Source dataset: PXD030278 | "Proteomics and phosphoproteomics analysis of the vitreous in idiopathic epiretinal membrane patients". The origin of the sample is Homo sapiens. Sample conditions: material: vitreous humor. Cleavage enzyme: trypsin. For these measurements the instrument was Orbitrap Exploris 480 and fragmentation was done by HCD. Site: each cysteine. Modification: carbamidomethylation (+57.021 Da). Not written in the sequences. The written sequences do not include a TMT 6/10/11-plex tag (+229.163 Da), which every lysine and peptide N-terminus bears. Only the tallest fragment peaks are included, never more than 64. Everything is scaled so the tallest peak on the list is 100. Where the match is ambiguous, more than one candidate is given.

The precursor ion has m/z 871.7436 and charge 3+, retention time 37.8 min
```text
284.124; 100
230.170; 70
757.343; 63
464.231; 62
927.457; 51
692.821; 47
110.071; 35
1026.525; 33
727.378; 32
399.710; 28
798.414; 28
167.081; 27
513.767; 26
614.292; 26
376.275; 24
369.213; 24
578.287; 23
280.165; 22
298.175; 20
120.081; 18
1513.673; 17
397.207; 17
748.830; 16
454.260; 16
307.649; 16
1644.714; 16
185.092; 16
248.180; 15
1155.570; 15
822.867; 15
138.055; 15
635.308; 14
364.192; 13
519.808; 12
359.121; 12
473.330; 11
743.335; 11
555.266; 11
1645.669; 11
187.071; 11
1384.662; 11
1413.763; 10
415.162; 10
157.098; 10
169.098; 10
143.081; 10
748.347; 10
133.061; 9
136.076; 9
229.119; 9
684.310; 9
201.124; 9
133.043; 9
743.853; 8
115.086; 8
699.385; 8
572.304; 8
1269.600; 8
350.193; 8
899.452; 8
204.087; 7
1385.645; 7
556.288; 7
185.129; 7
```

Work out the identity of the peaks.
454.260 b2 +SH, 614.292 b3 +C, 307.649 b3^2, 727.378 b4 +I, 364.192 b4^2, 798.414 b5 +A, 399.710 b5^2, 927.457 b6 +E, 464.231 b6^2, 1026.525 b7 +V, 513.767 b7^2, 1155.570 b8 +E, 578.287 b8^2, 1269.600 b9 +N, 635.308 b9^2, 692.821 b10^2 +D, 1513.673 b11 +E, 757.343 b11^2, 1644.714 b12 +M, 822.867 b12^2, 187.071 y2-H2O, 684.310 b10-NH3^2, 748.830 b11-NH3^2, 699.385 a4, 115.086 int(AA-CO), 143.081 int(AA), 157.098 int(PS-CO), 167.081 int(PS-H2O), 169.098 int(PA), 185.092 int(PS), 185.129 int(IA), 201.124 int(SL), 229.119 int(EV), 280.165 int(LPS-H2O), 284.124 int(PAD), 298.175 int(LPS), 359.121 int(END), 369.213 int(PSLA), 397.207 int(PADL), 415.162 int(MPAD), 110.071 Imm-H, 133.043 Imm-C(cam), 230.170 tag ion

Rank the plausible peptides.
{"SHCIAEVENDEMPADLPSLAAD": "90%"}

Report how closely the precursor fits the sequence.
The theoretical m/z is 871.7385, which gives an error of +5.8 ppm.

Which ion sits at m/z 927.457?
The peak at m/z 927.457 is b6: the first 6 residues (SHCIAE), charge 1+.

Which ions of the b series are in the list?
b2, b3, b4, b5, b6, b7, b8, b9, b10, b11 and b12.